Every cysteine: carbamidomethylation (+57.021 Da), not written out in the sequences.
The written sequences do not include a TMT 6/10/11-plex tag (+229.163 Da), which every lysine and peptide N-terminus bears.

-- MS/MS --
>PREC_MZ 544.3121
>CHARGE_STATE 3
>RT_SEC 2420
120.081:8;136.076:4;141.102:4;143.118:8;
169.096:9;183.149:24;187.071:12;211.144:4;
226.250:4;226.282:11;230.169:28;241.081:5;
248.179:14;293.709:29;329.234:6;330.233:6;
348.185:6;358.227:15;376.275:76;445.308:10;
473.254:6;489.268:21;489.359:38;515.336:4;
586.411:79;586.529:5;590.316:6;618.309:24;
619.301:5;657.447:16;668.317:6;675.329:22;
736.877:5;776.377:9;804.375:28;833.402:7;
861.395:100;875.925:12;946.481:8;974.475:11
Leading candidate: QMEGEGIAPIK
Conf.: 99%
PTMs: only the fixed ones; Chemical formula: C66[13C]8H125N15[15N]2O21S; Monoisotopic mass: 1629.9166 Da; Precursor mass error: -1.3 ppm; Share of listed intensity explained: 83%; Cleavages seen: 10 of 10; Source protein: Golgin subfamily B member 1 (GOLGB1, Q14789); Position in protein: 600-610; Protein's organism: Homo sapiens; Order not fixed by the main ion series: none
Matched peaks: 376.28 (y1); 489.36 (y2); 586.41 (y3); 293.71 (y3 2+); 657.45 (y4); 358.23 (b1); 489.27 (b2); 618.31 (b3); 675.33 (b4); 804.38 (b5); 861.40 (b6); 974.48 (b7); 330.23 (a1); 590.32 (a3); 776.38 (a5); 833.40 (a6); 946.48 (a7); 141.10 (AP-CO internal); 169.10 (AP internal); 183.15 (PI-CO internal); 187.07 (EG internal); 211.14 (PI internal); 230.17 (cleaved tag)

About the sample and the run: This sample is of Homo sapiens origin. Recorded for this sample: strain: SaOS-2; material: osteosarcoma cells; tmt mix: MST4 overexpression and empty vector control, three replicates each. Protein digestion was performed with trypsin. Acquisition details: instrument Orbitrap Fusion, fragmentation HCD.